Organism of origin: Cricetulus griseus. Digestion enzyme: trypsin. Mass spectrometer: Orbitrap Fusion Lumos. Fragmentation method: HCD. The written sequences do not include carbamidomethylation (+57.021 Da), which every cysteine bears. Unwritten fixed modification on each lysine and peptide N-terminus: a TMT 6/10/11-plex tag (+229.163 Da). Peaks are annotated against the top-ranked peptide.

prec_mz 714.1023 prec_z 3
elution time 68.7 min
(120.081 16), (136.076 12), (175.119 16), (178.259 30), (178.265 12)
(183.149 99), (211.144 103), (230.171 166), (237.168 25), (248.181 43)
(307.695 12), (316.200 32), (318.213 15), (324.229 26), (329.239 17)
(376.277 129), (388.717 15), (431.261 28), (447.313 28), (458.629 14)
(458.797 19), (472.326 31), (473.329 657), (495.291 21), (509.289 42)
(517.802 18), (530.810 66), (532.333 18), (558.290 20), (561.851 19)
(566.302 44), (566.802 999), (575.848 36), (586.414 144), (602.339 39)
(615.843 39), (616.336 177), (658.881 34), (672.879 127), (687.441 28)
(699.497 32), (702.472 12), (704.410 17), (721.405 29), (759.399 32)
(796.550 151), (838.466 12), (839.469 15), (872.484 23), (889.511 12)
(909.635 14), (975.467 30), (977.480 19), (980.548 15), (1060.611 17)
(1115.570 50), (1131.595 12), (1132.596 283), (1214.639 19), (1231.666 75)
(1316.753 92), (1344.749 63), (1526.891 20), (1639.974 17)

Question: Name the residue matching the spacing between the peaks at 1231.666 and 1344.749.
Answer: Spacing 113.083 -> leucine or isoleucine (L/I), residue mass 113.084.

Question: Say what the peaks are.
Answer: immonium F = 120.081, int(LP-CO) = 183.149, int(LP) = 211.144, cleaved tag = 230.171, y2^2 = 237.168, int(LPI) = 324.229, y1 = 376.277, b4^2 = 388.717, y2 = 473.329, b6^2 = 509.289, b7-NH3^2 = 558.290, b7^2 = 566.802, y3 = 586.414, b8^2 = 616.336, b9^2 = 672.879, y4 = 699.497, b10^2 = 721.405, b4-NH3 = 759.399, y5 = 796.550, b5-NH3 = 872.484, b5 = 889.511, y6 = 909.635, b7-NH3 = 1115.570, b7 = 1132.596, b8-NH3 = 1214.639, b8 = 1231.666, a9 = 1316.753, b9 = 1344.749

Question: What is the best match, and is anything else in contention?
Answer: FRENLQDVLPILPK [very strong]

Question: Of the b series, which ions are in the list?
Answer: b4, b5, b6, b7, b8, b9 and b10.

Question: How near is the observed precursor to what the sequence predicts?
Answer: m/z (calc) = 714.1013; error = +1.4 ppm.

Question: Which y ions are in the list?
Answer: y1, y2, y3, y4, y5 and y6.

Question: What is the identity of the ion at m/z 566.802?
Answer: m/z 566.802: b7^2, the first 7 residues (FRENLQD), charge 2+.